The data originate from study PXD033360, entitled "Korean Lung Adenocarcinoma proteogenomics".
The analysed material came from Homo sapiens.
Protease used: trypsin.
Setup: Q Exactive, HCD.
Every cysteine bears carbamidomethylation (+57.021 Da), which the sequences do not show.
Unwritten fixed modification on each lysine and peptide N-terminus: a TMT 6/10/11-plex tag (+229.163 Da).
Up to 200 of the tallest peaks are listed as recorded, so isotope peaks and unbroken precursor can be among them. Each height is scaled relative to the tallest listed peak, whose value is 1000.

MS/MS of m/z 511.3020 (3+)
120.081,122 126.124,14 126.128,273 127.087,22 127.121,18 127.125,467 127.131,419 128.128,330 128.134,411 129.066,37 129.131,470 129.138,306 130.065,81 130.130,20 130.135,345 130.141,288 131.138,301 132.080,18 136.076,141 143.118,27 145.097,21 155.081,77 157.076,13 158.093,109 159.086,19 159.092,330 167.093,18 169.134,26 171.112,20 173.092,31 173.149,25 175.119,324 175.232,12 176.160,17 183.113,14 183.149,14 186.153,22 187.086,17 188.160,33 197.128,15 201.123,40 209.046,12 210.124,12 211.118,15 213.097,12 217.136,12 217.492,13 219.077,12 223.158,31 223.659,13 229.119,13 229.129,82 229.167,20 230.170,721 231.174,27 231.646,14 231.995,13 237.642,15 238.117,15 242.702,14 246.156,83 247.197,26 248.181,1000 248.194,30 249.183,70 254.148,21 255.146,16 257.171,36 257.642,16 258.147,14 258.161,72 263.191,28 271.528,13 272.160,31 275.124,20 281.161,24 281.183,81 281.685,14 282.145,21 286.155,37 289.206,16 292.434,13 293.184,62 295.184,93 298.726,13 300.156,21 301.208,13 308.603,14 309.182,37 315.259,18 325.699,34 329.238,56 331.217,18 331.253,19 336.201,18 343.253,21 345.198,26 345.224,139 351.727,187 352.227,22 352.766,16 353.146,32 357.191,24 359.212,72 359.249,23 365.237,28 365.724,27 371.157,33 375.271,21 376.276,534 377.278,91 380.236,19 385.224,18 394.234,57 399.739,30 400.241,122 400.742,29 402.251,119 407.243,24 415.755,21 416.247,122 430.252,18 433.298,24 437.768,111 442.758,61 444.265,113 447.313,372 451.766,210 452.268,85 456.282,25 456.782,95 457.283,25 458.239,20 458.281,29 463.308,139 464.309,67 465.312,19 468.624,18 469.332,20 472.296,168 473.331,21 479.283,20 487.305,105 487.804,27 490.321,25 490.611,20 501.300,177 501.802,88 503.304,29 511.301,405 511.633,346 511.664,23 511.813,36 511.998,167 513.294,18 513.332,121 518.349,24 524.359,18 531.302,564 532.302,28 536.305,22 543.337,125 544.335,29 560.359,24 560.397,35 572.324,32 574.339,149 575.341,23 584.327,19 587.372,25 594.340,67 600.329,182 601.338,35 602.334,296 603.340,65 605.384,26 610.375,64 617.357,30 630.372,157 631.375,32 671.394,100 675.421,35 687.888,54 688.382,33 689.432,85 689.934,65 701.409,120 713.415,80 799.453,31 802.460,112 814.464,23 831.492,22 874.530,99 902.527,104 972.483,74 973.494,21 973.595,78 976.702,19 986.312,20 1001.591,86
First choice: RSSGLTAVWVAR, 99%
Modified residues: only the fixed ones
Formula: C65[13C]4H115N20[15N]O18
Calculated monoisotopic mass: 1530.8834 Da
Intensity explained: 53%
Bond coverage: 8 of 11
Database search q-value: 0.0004
From protein: Coatomer subunit alpha (COPA, P53621)
Neutral mass: 1530.884 Da
Residues the ladder does not order: R1-G4
Peaks accounted for:
m/z 126.124: reporter
m/z 126.128: reporter
m/z 127.121: reporter
m/z 127.125: reporter
m/z 127.131: reporter
m/z 128.128: reporter
m/z 128.134: reporter
m/z 129.131: reporter
m/z 129.138: reporter
m/z 130.130: reporter
m/z 130.135: reporter
m/z 130.141: reporter
m/z 131.138: reporter
m/z 158.093: y1-NH3
m/z 159.092: immonium W
m/z 175.119: y1
m/z 229.129: y2-NH3
m/z 230.170: tag ion
m/z 231.174: tag ion 13C
m/z 246.156: y2
m/z 257.642: y4-NH3^2+
m/z 258.147: int SGL
m/z 272.160: b3-NH3^2+
m/z 309.182: b4^2+
m/z 345.224: y3
m/z 357.191: int AVW
m/z 365.724: b5^2+
m/z 385.224: int VWV
m/z 407.243: b6-H2O^2+
m/z 416.247: b6^2+
m/z 442.758: b7-H2O^2+
m/z 451.766: b7^2+
m/z 452.268: b7^2+ 13C
m/z 458.239: int TAVW
m/z 501.300: b8^2+
m/z 501.802: b8^2+ 13C
m/z 511.301: precursor^3+
m/z 511.633: precursor^3+ 13C
m/z 513.294: y4-H2O
m/z 531.302: y4
m/z 532.302: y4 13C
m/z 594.340: b9^2+
m/z 600.329: b4-NH3
m/z 617.357: b4
m/z 630.372: y5
m/z 631.375: y5 13C
m/z 701.409: y6
m/z 713.415: b5-NH3
m/z 802.460: y7
m/z 814.464: b6-NH3
m/z 831.492: b6
m/z 874.530: a7
m/z 902.527: b7
m/z 973.595: a8
m/z 1001.591: b8